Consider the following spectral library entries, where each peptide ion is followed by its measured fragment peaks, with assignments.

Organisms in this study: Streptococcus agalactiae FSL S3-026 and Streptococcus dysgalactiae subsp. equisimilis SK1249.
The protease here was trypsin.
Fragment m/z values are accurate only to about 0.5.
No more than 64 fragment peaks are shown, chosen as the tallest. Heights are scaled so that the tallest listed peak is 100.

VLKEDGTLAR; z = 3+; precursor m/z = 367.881
- 180.15 <3>
- 185.12 <11> a2
- 186.10 <1>
- 213.13 <9> b2
- 230.52 <1>
- 246.11 <9> y2
- 247.12 <2>
- 250.22 <1>
- 293.29 <2> b5²⁺
- 302.58 <5>
- 307.78 <2>
- 321.95 <2>
- 325.20 <3>
- 326.10 <1>
- 328.97 <1>
- 333.56 <1>
- 334.35 <1>
- 338.73 <3>
- 339.70 <10>
- 340.96 <2>
- 344.86 <2>
- 345.78 <1>
- 346.55 <1>
- 347.50 <3>
- 348.27 <2>
- 348.99 <5>
- 349.94 <7>
- 351.00 <6>
- 352.15 <5>
- 353.18 <5>
- 354.39 <6>
- 355.42 <3>
- 356.15 <100>
- 357.96 <7>
- 359.18 <18> y3
- 360.29 <6> y3+i
- 361.21 <2>
- 374.83 <2>
- 396.70 <2>
- 405.88 <5>
- 410.76 <2>
- 414.58 <2>
- 419.89 <5>
- 427.44 <6>
- 428.58 <4>
- 429.37 <1>
- 436.38 <48> y8-H2O²⁺
- 437.29 <5>
- 440.49 <1>
- 445.37 <38> y8²⁺
- 446.22 <4>
- 446.83 <1>
- 449.84 <3>
- 453.41 <2>
- 483.90 <4>
- 492.95 <34> y9-H2O²⁺
- 493.87 <6>
- 501.93 <18> y9²⁺
- 502.88 <3>
- 503.86 <2>
- 513.25 <1>
- 642.44 <1>
- 743.43 <3> b7
- 744.43 <1> b7+i
Confidence in the match: 0.99

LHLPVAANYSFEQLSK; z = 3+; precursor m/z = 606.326
- 234.06 <15> y2
- 347.16 <7> y3
- 376.33 <11> y6²⁺
- 408.66 <8> b8²⁺
- 420.01 <15>
- 475.26 <13> y4
- 476.46 <16>
- 477.36 <7>
- 481.88 <17>
- 482.94 <5>
- 490.43 <100> b9²⁺
- 491.41 <13>
- 501.41 <13> y8²⁺
- 502.38 <5>
- 525.38 <35>
- 526.54 <7>
- 533.96 <57> b10²⁺
- 534.80 <9>
- 558.46 <16> y9²⁺
- 572.01 <5>
- 577.49 <5>
- 584.61 <10>
- 585.45 <7>
- 586.47 <21>
- 587.42 <11>
- 588.41 <10>
- 589.23 <11>
- 589.97 <15>
- 590.86 <6>
- 591.58 <10>
- 592.55 <8>
- 593.80 <18> y10²⁺
- 594.81 <85>
- 596.00 <31>
- 597.04 <8>
- 598.04 <7>
- 631.43 <8> b6
- 671.11 <15>
- 672.03 <26> b12²⁺
- 702.48 <9> b7
- 718.63 <8>
- 727.61 <5>
- 735.74 <7> b13²⁺
- 736.56 <13>
- 751.38 <38> y6
- 752.42 <22> y6+i
- 775.21 <13>
- 783.76 <12>
- 784.42 <11>
- 792.66 <94> b14²⁺
- 793.49 <22>
- 802.79 <11>
- 803.62 <10>
- 816.45 <12> b8
- 817.43 <6> b8+i
- 827.23 <17>
- 828.02 <11>
- 836.11 <80> b15²⁺
- 837.06 <29>
- 838.40 <53> y7
- 839.44 <27> y7+i
- 840.52 <10>
- 1001.47 <7> y8
- 1002.59 <7>
Confidence in the match: 0.99

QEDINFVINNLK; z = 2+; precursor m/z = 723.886
- 356.17 <1>
- 374.23 <2>
- 441.25 <4>
- 442.31 <1>
- 469.22 <5> b4-NH3
- 470.24 <2>
- 471.36 <2>
- 486.27 <3> b4
- 488.34 <14> y4
- 489.32 <3> y4+i
- 558.37 <1>
- 583.28 <3> b5-NH3
- 584.42 <2>
- 600.31 <2>
- 601.41 <18> y5
- 602.44 <6> y5+i
- 603.43 <2>
- 673.52 <2>
- 679.19 <1>
- 685.38 <1>
- 697.90 <1>
- 700.51 <14> y6
- 701.57 <6> y6+i
- 702.89 <8>
- 705.68 <1>
- 706.79 <11>
- 707.58 <6>
- 709.09 <2>
- 712.21 <1>
- 713.60 <1>
- 715.15 <100> precursor-H2O²⁺
- 715.98 <13>
- 730.34 <5> b6-NH3
- 731.40 <3> b6-NH3+i
- 732.39 <1>
- 742.13 <2>
- 747.36 <2>
- 772.43 <2>
- 812.39 <1>
- 829.46 <11> b7-NH3
- 830.46 <5>
- 831.48 <1>
- 846.45 <2> b7
- 847.52 <7> y7
- 848.58 <4> y7+i
- 849.75 <2>
- 941.50 <2>
- 942.54 <5> b8-NH3
- 943.52 <3> b8-NH3+i
- 944.57 <2>
- 959.55 <3> b8
- 960.64 <1> b8+i
- 961.63 <13> y8
- 962.61 <7> y8+i
- 963.57 <3>
- 976.69 <1>
- 1062.82 <1>
- 1074.65 <1>
- 1189.63 <4> y10
- 1190.74 <2> y10+i
- 1191.81 <1>
- 1283.72 <2>
- 1284.65 <1>
Confidence in the match: 0.99

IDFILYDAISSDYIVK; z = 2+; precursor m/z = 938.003
- 359.24 <7> y3
- 376.18 <9> b3
- 489.31 <14> b4
- 512.38 <14>
- 522.36 <12> y4
- 602.44 <14> b5
- 637.39 <25> y5
- 638.41 <8> y5+i
- 652.39 <6>
- 724.41 <64> y6
- 725.45 <22> y6+i
- 737.38 <10> a6
- 765.44 <21> b6
- 766.48 <7> b6+i
- 775.39 <6>
- 793.50 <6> y7-H2O
- 811.46 <100> y7
- 812.43 <40> y7+i
- 813.46 <9>
- 838.44 <6>
- 880.47 <12> b7
- 881.47 <6>
- 915.74 <6>
- 919.76 <13>
- 920.48 <8>
- 921.22 <10>
- 922.15 <7>
- 923.95 <14>
- 924.63 <34> y8
- 925.59 <18> y8+i
- 926.43 <7>
- 951.44 <24> b8
- 952.52 <10> b8+i
- 995.57 <17> y9
- 996.58 <9> y9+i
- 1046.63 <7> b9-H2O
- 1064.56 <69> b9
- 1065.56 <41> b9+i
- 1066.57 <10>
- 1110.62 <35> y10
- 1111.62 <19> y10+i
- 1119.61 <6>
- 1121.52 <6>
- 1133.54 <16> b10-H2O
- 1134.58 <10> b10-H2O+i
- 1150.94 <52>
- 1151.69 <47>
- 1152.61 <16>
- 1220.67 <12> b11-H2O
- 1273.62 <40> y11
- 1274.64 <29> y11+i
- 1275.65 <8>
- 1353.66 <9> b12
- 1354.71 <6> b12+i
- 1386.73 <20> y12
- 1387.76 <12> y12+i
- 1516.71 <14> b13
- 1517.69 <9> b13+i
- 1629.75 <19> b14
- 1630.78 <15> b14+i
- 1631.79 <9>
- 1728.88 <25> b15
- 1729.88 <23> b15+i
- 1730.86 <14>
Confidence in the match: 0.90

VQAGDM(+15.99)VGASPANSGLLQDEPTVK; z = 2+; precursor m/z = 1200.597
- 444.19 <15> y4
- 555.34 <9> y5-H2O
- 573.36 <22> y5
- 688.53 <19> y6
- 700.40 <10> b7-NH3
- 717.37 <13> b7
- 781.39 <9>
- 816.54 <26> y7
- 817.71 <9> y7+i
- 845.42 <29> b9
- 868.52 <11>
- 896.47 <9>
- 899.12 <10>
- 914.51 <15> b10-H2O
- 915.48 <9>
- 929.53 <22> y8
- 930.58 <13> y8+i
- 932.49 <18> b10
- 933.59 <12> b10+i
- 956.77 <8>
- 965.52 <12> y19²⁺
- 966.30 <13>
- 1042.78 <14> y21-H2O²⁺ or y9
- 1051.93 <8>
- 1078.41 <11>
- 1087.45 <67> y22²⁺
- 1088.44 <10>
- 1099.64 <25> y10
- 1100.62 <12>
- 1101.63 <9>
- 1118.70 <9>
- 1160.57 <11>
- 1168.88 <42>
- 1178.51 <8>
- 1181.63 <14>
- 1182.81 <27>
- 1183.75 <24>
- 1186.66 <27> y11
- 1187.66 <11> y11+i
- 1300.72 <16> y12
- 1301.68 <21> b14
- 1302.62 <16> b14+i
- 1451.92 <9>
- 1468.76 <100> y14
- 1469.78 <74> y14+i
- 1470.80 <40>
- 1471.76 <15> b16
- 1472.69 <10> b16+i
- 1555.85 <43> y15
- 1556.82 <50> a17
- 1557.84 <21>
- 1584.86 <10> b17
- 1585.72 <14>
- 1627.94 <8>
- 1667.00 <10>
- 1683.92 <33> y17
- 1684.89 <32> y17+i
- 1685.91 <14>
- 1712.98 <11> b18
- 1827.93 <16> b19
- 1828.89 <14> b19+i
- 1930.11 <8> y19
- 1956.95 <14> b20
- 1957.96 <10> b20+i
Confidence in the match: 0.99

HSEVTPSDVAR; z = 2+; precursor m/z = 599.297
- 225.05 <4> b2
- 306.10 <2>
- 345.25 <4> y3
- 354.25 <2>
- 379.83 <5>
- 453.20 <5> b4
- 520.36 <2>
- 531.79 <2>
- 536.18 <4> b5-H2O
- 537.57 <2>
- 540.94 <2>
- 544.17 <1>
- 549.50 <2>
- 552.93 <1>
- 554.21 <5> b5
- 555.25 <2> b5+i
- 556.05 <2>
- 557.51 <2>
- 558.90 <1>
- 560.20 <1>
- 562.05 <1>
- 565.13 <2>
- 566.00 <3>
- 567.60 <2>
- 568.32 <2>
- 568.95 <1>
- 569.72 <2>
- 570.67 <2>
- 571.58 <2>
- 573.51 <2>
- 574.56 <2>
- 575.54 <4>
- 576.32 <2>
- 577.20 <5>
- 578.24 <3>
- 579.08 <3>
- 579.96 <4>
- 581.11 <5>
- 581.99 <9>
- 583.13 <7>
- 584.14 <6>
- 585.14 <5>
- 586.17 <6>
- 587.33 <7>
- 588.07 <3>
- 588.92 <11>
- 590.46 <100> precursor-H2O²⁺
- 591.32 <12>
- 592.00 <3>
- 644.42 <7> y6
- 645.37 <2> y6+i
- 654.27 <1>
- 745.43 <7> y7
- 746.39 <3> y7+i
- 758.38 <2>
- 844.47 <5> y8
- 845.54 <2> y8+i
- 853.39 <3> b8
- 854.44 <2> b8+i
- 973.57 <9> y9
- 974.53 <4> y9+i
- 1060.55 <5> y10
- 1061.60 <3> y10+i
- 1062.62 <1>
Confidence in the match: 0.99